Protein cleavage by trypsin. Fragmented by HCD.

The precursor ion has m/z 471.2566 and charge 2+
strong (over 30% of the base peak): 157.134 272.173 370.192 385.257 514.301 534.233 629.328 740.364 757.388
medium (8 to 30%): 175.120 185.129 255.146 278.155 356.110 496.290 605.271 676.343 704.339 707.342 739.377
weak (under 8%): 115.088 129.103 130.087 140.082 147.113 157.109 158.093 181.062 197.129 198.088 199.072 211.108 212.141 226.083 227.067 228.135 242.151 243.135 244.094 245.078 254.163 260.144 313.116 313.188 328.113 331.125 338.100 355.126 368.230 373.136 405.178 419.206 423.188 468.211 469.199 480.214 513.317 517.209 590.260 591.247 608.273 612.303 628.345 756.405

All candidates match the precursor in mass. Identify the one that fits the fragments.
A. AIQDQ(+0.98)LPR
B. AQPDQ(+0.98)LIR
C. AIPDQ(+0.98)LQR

Answer: A

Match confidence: 0.99
Peak annotations: 157.109 = y1-H2O; 157.134 = a2; 158.093 = y1-NH3; 175.120 = y1; 185.129 = b2; 242.151 = internal-IQ; 243.135 = internal-Q(+0.98)L; 244.094 = internal-QD; 245.078 = internal-DQ(+0.98); 254.163 = y2-H2O; 255.146 = y2-NH3; 272.173 = y2; 313.188 = b3; 368.230 = y3-NH3; 370.192 = y6-H2O²⁺; 373.136 = internal-QDQ(+0.98); 385.257 = y3; 496.290 = y4-H2O; 514.301 = y4; 612.303 = y5-NH3; 629.328 = y5; 739.377 = y6-H2O; 740.364 = y6-NH3; 757.388 = y6